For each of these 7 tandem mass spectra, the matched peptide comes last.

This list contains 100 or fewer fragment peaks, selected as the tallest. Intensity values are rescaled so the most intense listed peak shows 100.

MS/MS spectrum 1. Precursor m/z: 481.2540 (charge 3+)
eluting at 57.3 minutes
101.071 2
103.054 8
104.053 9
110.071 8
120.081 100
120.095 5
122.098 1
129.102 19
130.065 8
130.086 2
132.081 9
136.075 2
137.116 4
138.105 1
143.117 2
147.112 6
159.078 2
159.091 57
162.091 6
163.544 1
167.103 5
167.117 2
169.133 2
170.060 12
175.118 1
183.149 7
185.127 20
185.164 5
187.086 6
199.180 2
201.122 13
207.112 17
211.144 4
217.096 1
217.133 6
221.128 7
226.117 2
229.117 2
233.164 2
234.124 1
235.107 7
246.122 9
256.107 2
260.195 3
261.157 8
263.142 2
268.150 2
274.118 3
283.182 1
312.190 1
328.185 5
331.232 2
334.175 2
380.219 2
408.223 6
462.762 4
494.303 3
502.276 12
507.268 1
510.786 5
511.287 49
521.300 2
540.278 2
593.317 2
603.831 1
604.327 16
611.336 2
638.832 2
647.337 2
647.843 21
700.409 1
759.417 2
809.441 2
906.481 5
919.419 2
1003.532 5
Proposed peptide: FSWPFR(+10)EPVTR(+10) - 99%
Molecular formula: C56[13C]12H96N10[15N]8O16 | Calculated mass: 1440.7417 Da | Precursor neutral mass: 1440.740 Da
Assignments: 120.081 (immonium F), 159.091 (immonium W), 167.117 (y(1)-H2O), 185.127 (y(1)), 201.122 (int VT), 207.112 (a(2)), 217.096 (b(2)-H2O), 235.107 (b(2)), 246.122 (int SW-CO), 256.107 (int SW-H2O), 274.118 (int SW), 380.219 (y(6)-H2O^2), 462.762 (y(7)^2), 502.276 (y(8)-H2O^2), 511.287 (y(8)^2), 540.278 (int PFR(+10)E), 604.327 (y(9)^2), 611.336 (y(5)), 638.832 (y(10)-H2O^2), 647.843 (y(10)^2)

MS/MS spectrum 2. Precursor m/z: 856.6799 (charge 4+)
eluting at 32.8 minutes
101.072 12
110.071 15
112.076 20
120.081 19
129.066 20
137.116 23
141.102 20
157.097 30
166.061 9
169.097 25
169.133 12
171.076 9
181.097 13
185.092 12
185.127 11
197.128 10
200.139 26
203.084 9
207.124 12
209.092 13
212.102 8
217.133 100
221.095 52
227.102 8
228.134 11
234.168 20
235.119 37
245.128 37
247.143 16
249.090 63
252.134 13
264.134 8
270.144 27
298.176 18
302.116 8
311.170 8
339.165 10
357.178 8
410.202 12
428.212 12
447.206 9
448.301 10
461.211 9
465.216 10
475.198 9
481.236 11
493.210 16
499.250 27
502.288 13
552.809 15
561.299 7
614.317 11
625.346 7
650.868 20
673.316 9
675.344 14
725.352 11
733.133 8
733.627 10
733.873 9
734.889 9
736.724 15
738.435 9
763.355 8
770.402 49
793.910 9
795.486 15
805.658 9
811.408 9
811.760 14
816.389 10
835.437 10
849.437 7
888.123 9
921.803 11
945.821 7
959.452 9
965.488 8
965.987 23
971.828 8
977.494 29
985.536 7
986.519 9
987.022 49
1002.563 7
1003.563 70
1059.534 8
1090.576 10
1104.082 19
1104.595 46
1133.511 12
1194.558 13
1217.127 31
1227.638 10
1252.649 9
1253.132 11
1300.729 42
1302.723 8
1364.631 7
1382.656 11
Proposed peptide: M(ox)TPFPATSAAPEPHPSTSTAQPVTPK(+8)PTSQATR(+10) - 90%
Molecular formula: C135[13C]12H233N35[15N]6O50S | Calculated mass: 3422.6895 Da | Precursor neutral mass: 3422.690 Da
Assignments: 101.072 (immonium Q), 110.071 (immonium H), 120.081 (immonium F), 185.092 (b(2)-CH4SO), 185.127 (y(1)), 221.095 (a(2)), 249.090 (b(2)), 252.134 (int PAT-H2O), 270.144 (int PAT), 298.176 (int PVT), 357.178 (int PATS), 428.212 (int PATSA), 461.211 (int PEPH), 465.216 (a(4)), 475.198 (b(4)-H2O), 493.210 (b(4)), 499.250 (int PATSAA), 502.288 (y(9)^2), 552.809 (y(10)^2), 650.868 (y(12)^2), 770.402 (y(7)), 811.760 (y(23)^3), 835.437 (y(24)^3), 888.123 (y(26)^3), 921.803 (y(27)^3), 987.022 (y(19)^2), 1003.563 (y(9)), 1104.082 (y(21)^2), 1217.127 (y(23)^2), 1252.649 (y(24)^2), 1300.729 (y(12))

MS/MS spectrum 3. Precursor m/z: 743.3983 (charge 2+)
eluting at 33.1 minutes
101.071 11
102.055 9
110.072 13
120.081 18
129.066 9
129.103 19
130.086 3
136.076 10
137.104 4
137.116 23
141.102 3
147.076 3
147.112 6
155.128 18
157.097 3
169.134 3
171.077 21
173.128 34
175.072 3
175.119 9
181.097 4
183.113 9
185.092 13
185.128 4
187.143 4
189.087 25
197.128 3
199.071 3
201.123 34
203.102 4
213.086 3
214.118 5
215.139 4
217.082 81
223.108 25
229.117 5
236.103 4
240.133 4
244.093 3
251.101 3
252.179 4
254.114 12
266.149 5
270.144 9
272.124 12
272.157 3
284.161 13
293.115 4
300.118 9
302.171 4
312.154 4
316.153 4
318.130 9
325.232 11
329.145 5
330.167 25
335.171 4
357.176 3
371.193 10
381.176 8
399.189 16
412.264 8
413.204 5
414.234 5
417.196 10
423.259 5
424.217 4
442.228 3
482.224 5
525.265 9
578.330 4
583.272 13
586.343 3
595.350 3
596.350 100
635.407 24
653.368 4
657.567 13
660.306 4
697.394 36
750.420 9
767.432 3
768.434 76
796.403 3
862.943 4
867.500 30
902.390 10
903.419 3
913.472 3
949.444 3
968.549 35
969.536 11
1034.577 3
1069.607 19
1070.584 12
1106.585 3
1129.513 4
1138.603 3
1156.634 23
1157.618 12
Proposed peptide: TDLSTTVATPSSGLK(+8) - 99%
Molecular formula: C56[13C]6H108N14[15N]2O25 | Calculated mass: 1484.7814 Da | Precursor neutral mass: 1484.782 Da
Assignments: 137.116 (y(1)-H2O), 147.076 (int SS-CO), 155.128 (y(1)), 157.097 (int PS-CO), 173.128 (int LS-CO), 175.072 (int SS), 183.113 (int LS-H2O), 185.092 (int PS), 189.087 (a(2)), 199.071 (b(2)-H2O), 201.123 (int LS), 203.102 (int TT), 217.082 (b(2)), 229.117 (int DL), 254.114 (int PSS-H2O), 270.144 (int ATP), 272.124 (int PSS), 302.171 (a(3)), 312.154 (b(3)-H2O), 316.153 (int DLS), 325.232 (y(3)), 329.145 (int PSSG), 330.167 (b(3)), 357.176 (int ATPS), 399.189 (b(4)-H2O), 412.264 (y(4)), 417.196 (b(4)), 442.228 (int PSSGL), 578.330 (y(6)-H2O), 596.350 (y(6)), 697.394 (y(7)), 750.420 (y(8)-H2O), 768.434 (y(8)), 867.500 (y(9)), 968.549 (y(10)), 1069.607 (y(11)), 1138.603 (y(12)-H2O), 1156.634 (y(12))

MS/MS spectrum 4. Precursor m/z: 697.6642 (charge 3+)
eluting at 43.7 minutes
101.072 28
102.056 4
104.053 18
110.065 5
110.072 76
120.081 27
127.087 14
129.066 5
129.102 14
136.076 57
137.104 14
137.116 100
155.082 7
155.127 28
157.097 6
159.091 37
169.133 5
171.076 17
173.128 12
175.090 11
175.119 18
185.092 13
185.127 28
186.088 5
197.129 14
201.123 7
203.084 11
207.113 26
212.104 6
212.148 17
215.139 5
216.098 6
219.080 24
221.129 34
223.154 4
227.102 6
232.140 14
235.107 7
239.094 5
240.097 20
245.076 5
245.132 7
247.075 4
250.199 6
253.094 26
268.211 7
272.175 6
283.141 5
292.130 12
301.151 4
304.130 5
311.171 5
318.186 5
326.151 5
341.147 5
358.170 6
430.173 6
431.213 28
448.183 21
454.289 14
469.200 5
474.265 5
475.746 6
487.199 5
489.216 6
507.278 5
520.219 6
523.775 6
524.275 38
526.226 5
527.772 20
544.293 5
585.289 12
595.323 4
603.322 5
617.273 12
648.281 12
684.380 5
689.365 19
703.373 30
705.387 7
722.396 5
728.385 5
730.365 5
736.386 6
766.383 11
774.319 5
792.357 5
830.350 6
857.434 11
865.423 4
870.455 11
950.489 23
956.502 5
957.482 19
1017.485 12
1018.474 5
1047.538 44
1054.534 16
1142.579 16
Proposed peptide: ATQM(ox)PEGGQGAPPMYQLYK(+8) - 90%
Molecular formula: C85[13C]6H139N21[15N]2O29S2 | Calculated mass: 2089.9692 Da | Precursor neutral mass: 2089.971 Da
Assignments: 101.072 (immonium Q), 102.056 (immonium E), 104.053 (immonium M), 136.076 (immonium Y), 137.116 (y(1)-H2O), 155.082 (b(2)-H2O), 155.127 (y(1)), 283.141 (b(3)-H2O), 301.151 (b(3)), 318.186 (y(2)), 430.173 (b(4)-H2O), 448.183 (b(4)), 475.746 (y(7)^2), 524.275 (y(8)^2), 722.396 (y(5)), 950.489 (y(7)), 1047.538 (y(8))

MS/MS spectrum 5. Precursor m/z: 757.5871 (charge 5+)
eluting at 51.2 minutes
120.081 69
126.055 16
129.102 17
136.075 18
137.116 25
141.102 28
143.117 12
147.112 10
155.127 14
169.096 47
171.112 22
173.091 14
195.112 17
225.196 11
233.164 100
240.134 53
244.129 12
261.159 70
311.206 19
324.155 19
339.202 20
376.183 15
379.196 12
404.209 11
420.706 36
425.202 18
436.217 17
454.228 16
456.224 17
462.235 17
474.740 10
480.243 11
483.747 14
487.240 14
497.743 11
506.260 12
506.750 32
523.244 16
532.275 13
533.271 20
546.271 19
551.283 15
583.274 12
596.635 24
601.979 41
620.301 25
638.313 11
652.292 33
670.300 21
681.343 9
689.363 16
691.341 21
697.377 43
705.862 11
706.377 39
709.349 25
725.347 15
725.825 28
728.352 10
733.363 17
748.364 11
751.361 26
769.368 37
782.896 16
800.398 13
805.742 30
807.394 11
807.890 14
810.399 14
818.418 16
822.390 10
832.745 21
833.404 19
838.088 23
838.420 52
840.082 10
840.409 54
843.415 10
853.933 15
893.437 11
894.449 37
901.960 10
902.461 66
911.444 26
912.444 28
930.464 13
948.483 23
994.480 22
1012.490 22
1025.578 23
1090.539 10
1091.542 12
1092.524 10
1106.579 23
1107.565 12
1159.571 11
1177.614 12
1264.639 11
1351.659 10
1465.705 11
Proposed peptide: IFPPETSASVAATPPPSTASAPAAVNSSASADK(+8)PLSNMK(+8) - 90%
Molecular formula: C151[13C]12H263N39[15N]4O57S | Calculated mass: 3782.9008 Da | Precursor neutral mass: 3782.899 Da
Assignments: 120.081 (immonium F), 137.116 (y(1)-H2O), 155.127 (y(1)), 233.164 (a(2)), 240.134 (int APA), 244.129 (y(4)^2), 261.159 (b(2)), 324.155 (int PPE), 339.202 (int PAAV), 379.196 (int PPPS), 425.202 (int PPET), 454.228 (int PPSTA), 480.243 (int PPPST), 487.240 (y(4)), 551.283 (int PPPSTA), 601.979 (y(18)^3), 697.377 (y(6)), 733.363 (y(14)^2), 782.896 (y(15)^2), 805.742 (y(25)^3), 818.418 (y(16)^2), 838.088 (y(26)^3), 838.420 (y(26)^3+i), 843.415 (b(8)), 853.933 (y(17)^2), 902.461 (y(18)^2), 912.444 (b(9)-H2O), 930.464 (b(9)), 1106.579 (y(10)), 1159.571 (y(24)^2), 1177.614 (y(11)), 1264.639 (y(12)), 1351.659 (y(13)), 1465.705 (y(14))

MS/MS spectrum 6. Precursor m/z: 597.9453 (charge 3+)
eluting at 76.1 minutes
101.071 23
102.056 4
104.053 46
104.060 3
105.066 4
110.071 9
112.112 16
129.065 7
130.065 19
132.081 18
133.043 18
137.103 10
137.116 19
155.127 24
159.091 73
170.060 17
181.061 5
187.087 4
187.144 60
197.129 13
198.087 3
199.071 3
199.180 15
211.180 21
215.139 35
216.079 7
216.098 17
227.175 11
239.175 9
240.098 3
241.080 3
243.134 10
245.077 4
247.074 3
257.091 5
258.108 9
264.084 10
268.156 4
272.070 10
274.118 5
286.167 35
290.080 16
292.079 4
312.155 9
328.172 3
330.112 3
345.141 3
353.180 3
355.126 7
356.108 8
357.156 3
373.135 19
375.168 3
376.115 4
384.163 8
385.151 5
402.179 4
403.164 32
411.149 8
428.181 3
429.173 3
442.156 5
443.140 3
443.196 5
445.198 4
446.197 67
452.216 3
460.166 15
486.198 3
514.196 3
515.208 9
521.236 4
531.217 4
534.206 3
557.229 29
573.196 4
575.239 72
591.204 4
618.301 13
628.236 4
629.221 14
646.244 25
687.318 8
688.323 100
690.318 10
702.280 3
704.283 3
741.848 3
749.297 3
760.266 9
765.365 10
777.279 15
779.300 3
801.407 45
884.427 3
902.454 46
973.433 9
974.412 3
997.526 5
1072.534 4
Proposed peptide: WSQEDMLTLLEC(cam)MK(+8) - 99%
Molecular formula: C70[13C]6H122N16[15N]2O25S3 | Calculated mass: 1790.8133 Da | Precursor neutral mass: 1790.814 Da
Assignments: 101.071 (immonium Q), 102.056 (immonium E), 104.053 (immonium M), 133.043 (immonium C(cam)), 137.116 (y(1)-H2O), 155.127 (y(1)), 159.091 (immonium W), 187.144 (int LT-CO), 197.129 (int LT-H2O), 198.087 (int SQ-H2O), 199.180 (int LL-CO), 215.139 (int LT), 216.098 (int SQ), 227.175 (int LL), 240.098 (int QE-H2O), 243.134 (int LE), 245.077 (int ED), 247.074 (int DM), 258.108 (int QE), 264.084 (int C(cam)M-CO), 268.156 (y(2)-H2O), 272.070 (int EC(cam)-H2O), 274.118 (b(2)), 286.167 (y(2)), 290.080 (int EC(cam)), 292.079 (int C(cam)M), 345.141 (int SQE), 355.126 (int QED-H2O), 373.135 (int QED), 376.115 (int EDM), 384.163 (b(3)-H2O), 385.151 (b(3)-NH3), 402.179 (b(3)), 403.164 (int LEC(cam)), 429.173 (y(3)-NH3), 446.197 (y(3)), 460.166 (int SQED), 514.196 (b(4)-NH3), 531.217 (b(4)), 534.206 (int LEC(cam)M), 557.229 (y(4)-H2O), 575.239 (y(4)), 628.236 (b(5)-H2O), 629.221 (b(5)-NH3), 646.244 (b(5)), 687.318 (y(11)-NH3^2), 688.323 (y(5)), 777.279 (b(6)), 801.407 (y(6)), 902.454 (y(7)), 997.526 (y(8)-H2O)

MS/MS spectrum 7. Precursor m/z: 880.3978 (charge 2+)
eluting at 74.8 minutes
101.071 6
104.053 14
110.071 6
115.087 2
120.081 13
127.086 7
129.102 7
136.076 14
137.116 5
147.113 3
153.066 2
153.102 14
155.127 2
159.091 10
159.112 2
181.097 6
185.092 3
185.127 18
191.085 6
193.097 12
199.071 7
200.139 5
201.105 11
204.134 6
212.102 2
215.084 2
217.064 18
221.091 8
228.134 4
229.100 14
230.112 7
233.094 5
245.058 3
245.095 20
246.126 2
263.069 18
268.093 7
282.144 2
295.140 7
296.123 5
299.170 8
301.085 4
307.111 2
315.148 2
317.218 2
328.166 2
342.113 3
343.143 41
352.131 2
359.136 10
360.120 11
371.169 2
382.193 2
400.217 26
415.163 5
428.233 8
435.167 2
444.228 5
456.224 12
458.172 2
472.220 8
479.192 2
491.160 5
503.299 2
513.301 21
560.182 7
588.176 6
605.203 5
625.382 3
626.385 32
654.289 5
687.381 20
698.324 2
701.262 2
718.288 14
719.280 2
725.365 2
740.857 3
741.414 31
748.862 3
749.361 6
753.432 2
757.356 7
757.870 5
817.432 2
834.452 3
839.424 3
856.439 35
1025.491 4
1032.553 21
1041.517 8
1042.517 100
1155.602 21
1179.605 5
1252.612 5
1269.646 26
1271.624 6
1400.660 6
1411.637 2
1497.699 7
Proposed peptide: M(ox)DPMNIWDDIITNR(+10) - 90%
Molecular formula: C68[13C]6H116N16[15N]4O25S2 | Calculated mass: 1758.7945 Da | Precursor neutral mass: 1758.781 Da
Assignments: 104.053 (immonium M), 159.091 (immonium W), 185.127 (y(1)), 199.071 (b(2)-CH4SO), 200.139 (int NI-CO), 201.105 (int PM-CO), 228.134 (int NI), 229.100 (int PM), 245.058 (b(2)-H2O), 263.069 (b(2)), 282.144 (y(2)-NH3), 296.123 (b(3)-CH4SO), 299.170 (y(2)), 342.113 (b(3)-H2O), 343.143 (int PMN), 360.120 (b(3)), 400.217 (y(3)), 456.224 (int PMNI), 458.172 (int DPMN), 491.160 (b(4)), 513.301 (y(4)), 588.176 (b(5)-NH3), 605.203 (b(5)), 626.385 (y(5)), 654.289 (b(6)-CH4SO), 701.262 (b(6)-NH3), 718.288 (b(6)), 740.857 (y(12)-NH3^2), 741.414 (y(6)), 856.439 (y(7)), 1025.491 (y(8)-NH3), 1042.517 (y(8)), 1155.602 (y(9)), 1252.612 (y(10)-NH3), 1269.646 (y(10))

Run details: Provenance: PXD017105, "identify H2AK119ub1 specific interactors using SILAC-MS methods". The analysed material came from Homo sapiens. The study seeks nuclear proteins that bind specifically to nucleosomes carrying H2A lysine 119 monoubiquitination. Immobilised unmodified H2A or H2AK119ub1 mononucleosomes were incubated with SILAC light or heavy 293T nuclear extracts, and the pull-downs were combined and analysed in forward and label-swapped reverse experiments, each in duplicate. Recorded for this sample: strain: HEK293T; material: nuclear extract pull-down; extract: mononucleosome pull-down, in-gel digest; bait: H2AK119ub1 mononucleosome and unmodified H2A mononucleosome mixed. Proteins were cut into peptides with trypsin. Fragmentation was carried out by HCD, with Q Exactive as the instrument.